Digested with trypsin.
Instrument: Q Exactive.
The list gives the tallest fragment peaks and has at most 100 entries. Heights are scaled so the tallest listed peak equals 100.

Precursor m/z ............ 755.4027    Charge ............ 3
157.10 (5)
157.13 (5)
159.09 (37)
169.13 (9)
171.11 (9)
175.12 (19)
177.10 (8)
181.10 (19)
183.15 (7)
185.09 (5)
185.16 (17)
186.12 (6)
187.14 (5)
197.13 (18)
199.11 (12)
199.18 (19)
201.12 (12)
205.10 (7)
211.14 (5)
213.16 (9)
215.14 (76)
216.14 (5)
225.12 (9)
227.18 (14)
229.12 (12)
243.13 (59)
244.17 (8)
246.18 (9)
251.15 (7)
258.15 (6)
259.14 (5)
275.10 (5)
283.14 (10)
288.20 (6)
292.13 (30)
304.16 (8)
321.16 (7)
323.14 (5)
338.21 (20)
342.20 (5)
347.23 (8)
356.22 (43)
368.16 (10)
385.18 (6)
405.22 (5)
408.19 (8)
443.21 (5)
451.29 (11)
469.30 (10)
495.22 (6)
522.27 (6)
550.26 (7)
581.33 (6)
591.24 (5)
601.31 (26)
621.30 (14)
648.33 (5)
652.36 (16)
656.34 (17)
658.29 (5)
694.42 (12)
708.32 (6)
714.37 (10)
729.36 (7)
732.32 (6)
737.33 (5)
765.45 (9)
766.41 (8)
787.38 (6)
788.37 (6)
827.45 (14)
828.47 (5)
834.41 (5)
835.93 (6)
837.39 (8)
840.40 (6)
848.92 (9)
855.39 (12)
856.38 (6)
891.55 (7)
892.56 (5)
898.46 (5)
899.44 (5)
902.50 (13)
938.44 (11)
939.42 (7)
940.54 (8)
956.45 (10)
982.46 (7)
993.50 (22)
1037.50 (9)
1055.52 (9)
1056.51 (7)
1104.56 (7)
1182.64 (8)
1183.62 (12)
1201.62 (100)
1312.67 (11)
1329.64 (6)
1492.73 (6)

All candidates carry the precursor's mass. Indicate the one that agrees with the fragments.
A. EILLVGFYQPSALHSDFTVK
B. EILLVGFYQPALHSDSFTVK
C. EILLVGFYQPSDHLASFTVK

(C)
b and y ions that find a matching peak: 11 for A, 12 for B and 15 for C.

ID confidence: near certain, 99%
Annotation:
y_11 1201.62
a_2 215.14
b_2 243.13
b_3 356.22
internal YQ 292.13
y_11^2+ 601.31
b_3-H2O 338.21
internal IL-CO 199.18
y_12-H2O^2+ 656.34
internal LV-CO 185.16
y_6 652.36
internal PSDHLA 621.30
internal IL 227.18
y_8 902.50
y_11-H2O 1183.62
internal TV 201.12
y_12-NH3 1312.67
b_4-H2O 451.29
internal GFY 368.16
b_4 469.30
y_15^2+ 848.92
b_2-H2O 225.12
y_2 246.18
y_7 765.45
internal LV 213.16
internal GF-CO 177.10
y_3 347.23
internal VGF 304.16
internal PSDHL 550.26
internal HL 251.15
y_10 1104.56
internal GF 205.10
y_5 581.33
y_13 1492.73
y_15-NH3^2+ 840.40
y_16^2+ 898.46
internal PS 185.09
internal VG 157.10